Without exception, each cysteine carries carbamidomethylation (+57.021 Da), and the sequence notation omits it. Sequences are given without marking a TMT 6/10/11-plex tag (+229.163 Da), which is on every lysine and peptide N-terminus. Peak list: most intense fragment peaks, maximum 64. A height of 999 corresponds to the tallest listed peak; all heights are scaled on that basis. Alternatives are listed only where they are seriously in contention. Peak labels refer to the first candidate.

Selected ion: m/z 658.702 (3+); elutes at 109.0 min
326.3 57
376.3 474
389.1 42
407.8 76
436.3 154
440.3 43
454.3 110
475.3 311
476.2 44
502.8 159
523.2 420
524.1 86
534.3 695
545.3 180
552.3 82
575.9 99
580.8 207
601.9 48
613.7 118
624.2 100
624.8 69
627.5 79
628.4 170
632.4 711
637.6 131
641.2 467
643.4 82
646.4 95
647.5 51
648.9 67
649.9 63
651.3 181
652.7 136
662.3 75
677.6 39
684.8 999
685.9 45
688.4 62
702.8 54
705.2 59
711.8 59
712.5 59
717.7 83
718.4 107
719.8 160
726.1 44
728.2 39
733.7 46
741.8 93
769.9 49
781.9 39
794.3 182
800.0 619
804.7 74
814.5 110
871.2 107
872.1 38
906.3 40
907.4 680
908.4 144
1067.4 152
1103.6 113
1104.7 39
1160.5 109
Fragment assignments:
- 326.3: y_3++
- 376.3: y_1
- 407.8: y_4++
- 436.3: y_5++
- 454.3: b_6++
- 502.8: b_7++
- 523.2: y_2
- 524.1: y_2 isotope
- 534.3: y_7++
- 552.3: b_8++
- 580.8: b_9++
- 651.3: y_3
- 652.7: prec-H2O+++
- 662.3: b_10++
- 794.3: b_5
- 800.0: b_12++
- 814.5: y_4
- 871.2: y_5
- 872.1: y_5 isotope
- 907.4: b_6
- 908.4: b_6 isotope
- 1067.4: y_7
- 1103.6: b_8
- 1104.7: b_8 isotope
- 1160.5: b_9
Putative peptide: YCLAGLPVGYQFK
Conf.: near certain, 99%
PTMs: only the fixed ones | Calculated mass: 1973.0850 Da | Share of listed intensity explained: 50% | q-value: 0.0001 | Protein match: Protein sidekick-2 (Sdk2, Q6V4S5) | Organism: Mus musculus | Observed mass: 1973.084 Da

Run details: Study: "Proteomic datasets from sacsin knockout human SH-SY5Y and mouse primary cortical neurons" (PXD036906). The sample was obtained from Mus musculus. The proteins were cleaved with trypsin. Method used for fragmentation: CID. MS2 resolution: low (0.5 m/z tolerance).